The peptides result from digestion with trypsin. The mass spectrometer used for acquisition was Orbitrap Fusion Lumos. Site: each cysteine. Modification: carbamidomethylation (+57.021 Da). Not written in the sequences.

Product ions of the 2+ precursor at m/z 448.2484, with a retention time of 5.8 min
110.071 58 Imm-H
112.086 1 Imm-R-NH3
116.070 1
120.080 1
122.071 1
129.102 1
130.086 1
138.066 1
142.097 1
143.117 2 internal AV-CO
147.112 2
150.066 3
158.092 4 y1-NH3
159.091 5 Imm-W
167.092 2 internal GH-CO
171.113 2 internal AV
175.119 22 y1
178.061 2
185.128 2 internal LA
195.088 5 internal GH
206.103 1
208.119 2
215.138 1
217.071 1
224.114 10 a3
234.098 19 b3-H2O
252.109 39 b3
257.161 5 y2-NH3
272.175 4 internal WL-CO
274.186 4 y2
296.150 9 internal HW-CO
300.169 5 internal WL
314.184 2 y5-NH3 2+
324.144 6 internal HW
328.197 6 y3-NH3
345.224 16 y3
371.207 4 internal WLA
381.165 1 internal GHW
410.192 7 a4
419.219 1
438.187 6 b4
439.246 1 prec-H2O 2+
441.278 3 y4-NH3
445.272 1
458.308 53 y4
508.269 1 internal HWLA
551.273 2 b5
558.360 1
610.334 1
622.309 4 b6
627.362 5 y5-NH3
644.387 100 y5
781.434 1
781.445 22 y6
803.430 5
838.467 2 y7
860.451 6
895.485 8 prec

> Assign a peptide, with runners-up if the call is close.
GGHWLAVR (prob. 99%)

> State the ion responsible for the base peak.
The peak at m/z 644.387 comes from y5, that is, the last 5 residues (WLAVR), charge 1+.

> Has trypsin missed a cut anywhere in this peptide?
Missed sites: 0.

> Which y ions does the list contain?
y1, y2, y3, y4, y5, y6 and y7.